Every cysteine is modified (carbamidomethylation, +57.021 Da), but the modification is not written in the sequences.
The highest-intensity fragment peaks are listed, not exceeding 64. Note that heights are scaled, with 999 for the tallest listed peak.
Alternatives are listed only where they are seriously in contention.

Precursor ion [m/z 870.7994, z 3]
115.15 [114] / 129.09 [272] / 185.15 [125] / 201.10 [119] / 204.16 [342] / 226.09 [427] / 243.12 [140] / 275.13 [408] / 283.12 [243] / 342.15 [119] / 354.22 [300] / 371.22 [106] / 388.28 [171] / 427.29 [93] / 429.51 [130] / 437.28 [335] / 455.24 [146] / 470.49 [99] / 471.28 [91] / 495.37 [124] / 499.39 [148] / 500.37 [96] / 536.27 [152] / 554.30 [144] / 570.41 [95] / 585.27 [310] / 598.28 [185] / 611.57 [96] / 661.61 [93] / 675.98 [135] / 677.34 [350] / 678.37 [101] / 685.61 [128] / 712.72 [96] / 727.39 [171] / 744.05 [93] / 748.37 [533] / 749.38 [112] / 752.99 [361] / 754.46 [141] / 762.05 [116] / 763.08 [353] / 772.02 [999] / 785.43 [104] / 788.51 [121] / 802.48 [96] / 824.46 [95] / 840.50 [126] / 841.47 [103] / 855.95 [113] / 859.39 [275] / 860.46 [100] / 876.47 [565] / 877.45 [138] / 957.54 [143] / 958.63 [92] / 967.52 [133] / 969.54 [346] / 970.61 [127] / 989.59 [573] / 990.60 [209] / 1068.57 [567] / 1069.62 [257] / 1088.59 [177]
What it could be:
1. VKVDGVEIEVPQGATVLQACELAGK | 0.99
PTMs: only the fixed ones
Molecular formula: C113H192N30O38S
Calculated mass: 2609.3735 Da
Bonds covered: 14 of 24
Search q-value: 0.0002
Order not fixed by the main ion series: V1-V6, P11-G13, A14-T15, C20-E21, G24-K25
Peak annotations:
mz,ion
204.16,y2
275.13,y3
388.28,y4
677.34,y6
748.37,y7
876.47,y8
989.59,y9
495.37,y9++
1088.59,y10
772.02,y15++
598.28,b6
727.39,b7
840.50,b8
969.54,b9
1068.57,b10
675.98,b13++
762.05,b15++
967.52,b19++
129.09,y1-H2O
371.22,y4-NH3
763.08,y15-H2O++
752.99,b15-H2O++
802.48,b16-H2O++
570.41,a6
499.39,b5 or y5-H2O
678.37,y6 13C
749.38,y7 13C
877.45,y8 13C
970.61,b9 13C
990.60,y9 13C
1069.62,b10 13C

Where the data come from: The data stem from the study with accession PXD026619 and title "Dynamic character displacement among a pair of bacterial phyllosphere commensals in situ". Species listed for the study: Rhizobium sp. Leaf68 and Sphingomonas sp. Leaf257. Proteolysis: trypsin. Which instrument and fragmentation? Orbitrap Fusion and HCD. The fragment scans are low resolution (about ±0.5 m/z).